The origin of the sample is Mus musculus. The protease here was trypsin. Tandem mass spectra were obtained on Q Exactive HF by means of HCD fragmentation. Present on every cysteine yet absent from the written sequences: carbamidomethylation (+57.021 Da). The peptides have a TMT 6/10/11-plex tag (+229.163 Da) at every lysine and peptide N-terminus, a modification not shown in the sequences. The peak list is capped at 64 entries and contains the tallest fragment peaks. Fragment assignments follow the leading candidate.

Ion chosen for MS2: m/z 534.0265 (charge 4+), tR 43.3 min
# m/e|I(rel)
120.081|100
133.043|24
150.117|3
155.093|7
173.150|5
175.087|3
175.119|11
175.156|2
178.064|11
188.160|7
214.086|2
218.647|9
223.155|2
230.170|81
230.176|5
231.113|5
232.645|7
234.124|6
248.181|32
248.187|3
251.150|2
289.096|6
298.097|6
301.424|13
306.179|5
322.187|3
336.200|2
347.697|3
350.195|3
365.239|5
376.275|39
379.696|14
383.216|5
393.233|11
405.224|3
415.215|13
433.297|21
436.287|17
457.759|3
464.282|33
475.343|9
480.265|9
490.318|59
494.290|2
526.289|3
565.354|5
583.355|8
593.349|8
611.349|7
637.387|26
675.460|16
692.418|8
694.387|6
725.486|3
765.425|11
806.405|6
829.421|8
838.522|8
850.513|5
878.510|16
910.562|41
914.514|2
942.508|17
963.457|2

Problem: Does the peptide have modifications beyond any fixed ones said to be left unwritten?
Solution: Yes, the peptide has oxidation on M4.

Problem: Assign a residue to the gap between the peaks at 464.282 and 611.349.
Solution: The difference is 147.067, which corresponds to phenylalanine (F), residue mass 147.068.

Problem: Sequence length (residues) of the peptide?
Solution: Peptide length = 14 residues.

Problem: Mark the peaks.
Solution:
* 376.275 = y1 +K
* 433.297 = y2 +G
* 490.318 = y3 +G
* 637.387 = y4 +F
* 464.282 = b2 +PH
* 232.645 = b2^2
* 611.349 = b3 +F
* 306.179 = b3^2
* 379.696 = b4^2 +M(+15.99)
* 829.421 = b5 +A
* 415.215 = b5^2
* 942.508 = b6 +L
* 694.387 = b4-64
* 765.425 = b5-64
* 878.510 = b6-64
* 436.287 = a2
* 583.355 = a3
* 914.514 = a6
* 223.155 = internal LH-28
* 251.150 = internal LH
* 289.096 = internal CQ
* 298.097 = internal HC
* 322.187 = internal ALH
* 120.081 = imm(F)
* 133.043 = imm(C(cam))
* 230.170 = whole tag

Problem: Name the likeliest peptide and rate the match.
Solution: PHFM(+15.99)ALHCQEFGGK 99%

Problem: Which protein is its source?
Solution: Inositol polyphosphate-5-phosphatase A (Inpp5a, Q7TNC9), residues 46 to 59.

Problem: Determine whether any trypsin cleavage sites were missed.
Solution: No missed sites.

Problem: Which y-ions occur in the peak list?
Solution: y1, y2, y3 and y4.